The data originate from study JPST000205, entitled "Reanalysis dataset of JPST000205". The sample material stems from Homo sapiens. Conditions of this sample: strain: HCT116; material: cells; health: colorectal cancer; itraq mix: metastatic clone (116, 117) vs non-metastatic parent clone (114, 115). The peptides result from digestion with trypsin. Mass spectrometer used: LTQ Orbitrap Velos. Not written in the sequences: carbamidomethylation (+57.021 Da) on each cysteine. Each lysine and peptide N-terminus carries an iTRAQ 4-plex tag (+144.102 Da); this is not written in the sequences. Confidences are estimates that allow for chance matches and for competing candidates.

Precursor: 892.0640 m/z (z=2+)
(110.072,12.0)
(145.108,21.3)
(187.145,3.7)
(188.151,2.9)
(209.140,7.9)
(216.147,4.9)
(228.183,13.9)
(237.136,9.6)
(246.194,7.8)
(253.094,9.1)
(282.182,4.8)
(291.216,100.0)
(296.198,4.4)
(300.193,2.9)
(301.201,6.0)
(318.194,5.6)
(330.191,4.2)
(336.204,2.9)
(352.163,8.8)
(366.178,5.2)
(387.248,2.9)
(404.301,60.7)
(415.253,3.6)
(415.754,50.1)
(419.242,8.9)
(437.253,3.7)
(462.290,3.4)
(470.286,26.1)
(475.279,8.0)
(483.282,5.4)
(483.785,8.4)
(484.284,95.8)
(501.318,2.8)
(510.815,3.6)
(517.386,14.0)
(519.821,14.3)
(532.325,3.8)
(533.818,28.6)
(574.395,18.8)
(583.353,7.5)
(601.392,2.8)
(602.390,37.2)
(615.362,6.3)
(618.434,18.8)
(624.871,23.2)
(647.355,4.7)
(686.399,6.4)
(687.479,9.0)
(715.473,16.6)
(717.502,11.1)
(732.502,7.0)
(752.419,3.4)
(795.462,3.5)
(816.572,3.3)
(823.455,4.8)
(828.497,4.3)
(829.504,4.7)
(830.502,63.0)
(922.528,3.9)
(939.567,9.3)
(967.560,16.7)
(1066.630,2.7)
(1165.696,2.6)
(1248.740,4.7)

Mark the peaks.
mz,ion
291.22,y1
484.28,b6^2
830.50,b5
404.30,y2
602.39,b3
533.82,b7^2
624.87,b9-H2O^2
145.11,cleaved tag
574.40,a3
618.43,y4
967.56,b6
715.47,b4
517.39,y3
110.07,H immonium
717.50,y5
237.14,int HV
939.57,a6
253.09,int DH
687.48,a4
352.16,int DHV
475.28,b6-H2O^2
209.14,int HV-CO
583.35,b8^2
615.36,int NKLD
366.18,int LDH
216.15,b1
282.18,int VVT-H2O
1248.74,b9-H2O
330.19,b2
437.25,int HVVT
816.57,y6
387.25,int NK
300.19,int VVT
336.20,int HVV
188.15,a1
501.32,int KLD
1066.63,b7
1165.70,b8

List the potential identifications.
ANKLDHVVTIIK (confidence 99%)

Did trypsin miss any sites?
1, located after K3.

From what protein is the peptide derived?
Protein arginine N-methyltransferase 1 (PRMT1, Q99873), residues 132 to 143.